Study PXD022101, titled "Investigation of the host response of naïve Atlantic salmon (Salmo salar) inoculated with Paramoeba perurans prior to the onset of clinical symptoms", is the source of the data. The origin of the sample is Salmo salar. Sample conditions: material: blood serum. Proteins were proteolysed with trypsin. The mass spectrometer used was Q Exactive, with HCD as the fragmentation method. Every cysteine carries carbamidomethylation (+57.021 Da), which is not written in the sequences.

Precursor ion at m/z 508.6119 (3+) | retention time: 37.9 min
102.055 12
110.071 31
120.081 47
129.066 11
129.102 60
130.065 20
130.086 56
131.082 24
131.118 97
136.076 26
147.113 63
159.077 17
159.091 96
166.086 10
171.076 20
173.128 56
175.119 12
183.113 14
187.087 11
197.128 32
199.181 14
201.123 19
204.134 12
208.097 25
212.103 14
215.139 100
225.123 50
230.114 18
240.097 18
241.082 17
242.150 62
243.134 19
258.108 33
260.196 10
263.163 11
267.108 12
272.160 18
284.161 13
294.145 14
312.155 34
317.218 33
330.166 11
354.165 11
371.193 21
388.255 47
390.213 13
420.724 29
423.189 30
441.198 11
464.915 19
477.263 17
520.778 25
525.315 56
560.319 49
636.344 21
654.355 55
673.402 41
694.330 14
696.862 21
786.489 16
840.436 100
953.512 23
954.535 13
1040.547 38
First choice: IQELSLWEHAGLK
Confidence: 0.99
Mods: none; Calculated monoisotopic mass: 1522.8144 Da; Precursor error: -0.3 ppm; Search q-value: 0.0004; Taxon: Salmo salar; Specificity: one end was not made by the enzyme
Fragment annotation: 840.436 -> y7+, 215.139 -> internal-EL-CO, 159.091 -> imm(W), 147.113 -> y1+, 242.150 -> b2+, 129.102 -> y1-H2O+, 130.086 -> y1-NH3+, 525.315 -> y5+, 173.128 -> internal-LS-CO, 654.355 -> y6+, 225.123 -> b2-NH3+, 388.255 -> y4+, 1040.547 -> y9+, 312.155 -> internal-ELS-H2O, 317.218 -> y3+, 258.108 -> internal-QE, 110.071 -> imm(H), 420.724 -> y7++, 520.778 -> y9++, 953.512 -> y8+, 371.193 -> b3+, 636.344 -> y6-H2O+, 696.862 -> y12-H2O++, 201.123 -> internal-LS, 243.134 -> internal-EL, 230.114 -> internal-QE-CO, 240.097 -> internal-QE-H2O, 477.263 -> y8++, 183.113 -> internal-LS-H2O, 267.108 -> internal-EH, 102.055 -> imm(E), 330.166 -> internal-ELS, 263.163 -> y5++, 129.066 -> internal-AG, 354.165 -> b3-NH3+, 260.196 -> y2+